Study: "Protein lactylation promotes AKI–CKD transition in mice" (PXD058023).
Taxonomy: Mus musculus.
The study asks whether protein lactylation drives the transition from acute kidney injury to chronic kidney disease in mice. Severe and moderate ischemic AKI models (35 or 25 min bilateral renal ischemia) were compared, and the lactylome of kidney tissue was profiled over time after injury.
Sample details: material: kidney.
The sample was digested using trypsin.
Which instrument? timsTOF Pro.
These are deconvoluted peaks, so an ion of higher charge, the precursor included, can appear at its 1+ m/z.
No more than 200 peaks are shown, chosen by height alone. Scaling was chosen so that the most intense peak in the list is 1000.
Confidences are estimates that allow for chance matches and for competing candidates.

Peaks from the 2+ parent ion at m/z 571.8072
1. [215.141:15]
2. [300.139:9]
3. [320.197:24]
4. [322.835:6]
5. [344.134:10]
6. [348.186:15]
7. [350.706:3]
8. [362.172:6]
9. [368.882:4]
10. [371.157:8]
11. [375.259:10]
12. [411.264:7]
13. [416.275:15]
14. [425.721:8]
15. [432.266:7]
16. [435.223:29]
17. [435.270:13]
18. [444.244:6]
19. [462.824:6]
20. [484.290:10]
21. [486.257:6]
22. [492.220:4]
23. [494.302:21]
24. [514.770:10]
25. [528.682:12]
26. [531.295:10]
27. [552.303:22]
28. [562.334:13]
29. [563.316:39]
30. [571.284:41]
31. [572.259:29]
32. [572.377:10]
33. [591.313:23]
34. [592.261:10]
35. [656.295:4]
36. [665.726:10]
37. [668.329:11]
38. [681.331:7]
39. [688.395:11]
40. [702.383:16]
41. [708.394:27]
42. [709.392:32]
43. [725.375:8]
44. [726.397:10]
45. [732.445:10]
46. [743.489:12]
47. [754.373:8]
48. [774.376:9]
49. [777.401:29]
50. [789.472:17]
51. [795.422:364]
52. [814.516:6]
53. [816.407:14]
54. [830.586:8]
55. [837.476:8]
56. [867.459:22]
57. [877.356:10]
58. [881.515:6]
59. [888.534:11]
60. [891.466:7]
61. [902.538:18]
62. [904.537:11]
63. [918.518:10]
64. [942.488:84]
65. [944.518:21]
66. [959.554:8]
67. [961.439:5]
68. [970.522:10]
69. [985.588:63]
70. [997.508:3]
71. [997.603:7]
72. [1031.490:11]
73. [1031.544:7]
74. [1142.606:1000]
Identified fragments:
* 552.303 = y4+
* 708.394 = y6+ +GV
* 795.422 = y7+ +S
* 942.488 = y8+ +F
* 348.186 = b2+ +K[+72.0211]F
* 435.223 = b3+ +S
* 591.313 = b5+ +GV
* 754.373 = b6+ +Y
* 867.459 = b7+ +L
* 777.401 = y7-H2O+
* 425.721 = b7-NH3++
* 320.197 = a2+
* 563.316 = a5+
* 1142.606 = precursor+
Peptide call: K[+72.0211]FSGVYLEK
Certainty: 75%
Alternatives: none
Precursor neutral mass: 1141.600 Da